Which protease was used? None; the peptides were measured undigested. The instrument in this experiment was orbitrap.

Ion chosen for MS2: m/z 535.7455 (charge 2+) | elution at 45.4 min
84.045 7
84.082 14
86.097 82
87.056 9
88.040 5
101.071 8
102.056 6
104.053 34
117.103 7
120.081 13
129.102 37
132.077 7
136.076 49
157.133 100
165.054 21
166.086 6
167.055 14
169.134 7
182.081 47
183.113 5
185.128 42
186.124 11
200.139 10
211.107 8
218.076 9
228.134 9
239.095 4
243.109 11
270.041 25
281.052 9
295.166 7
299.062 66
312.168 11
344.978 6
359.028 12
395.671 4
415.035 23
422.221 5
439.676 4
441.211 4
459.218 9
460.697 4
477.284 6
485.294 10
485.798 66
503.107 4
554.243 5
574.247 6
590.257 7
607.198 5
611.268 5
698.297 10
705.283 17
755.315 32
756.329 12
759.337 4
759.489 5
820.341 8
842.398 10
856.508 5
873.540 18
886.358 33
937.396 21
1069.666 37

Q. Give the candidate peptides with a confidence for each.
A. AIMGSGKEDY [99%]

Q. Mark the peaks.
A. 84.045 immonium E-18, 84.082 immonium K-17, 86.097 immonium L/I, 88.040 immonium D, 102.056 immonium E, 104.053 immonium M, 136.076 immonium Y, 157.133 a2, 182.081 y1, 185.128 b2, 186.124 int. GK, 554.243 y4, 611.268 y5, 698.297 y6, 755.315 y7, 886.358 y8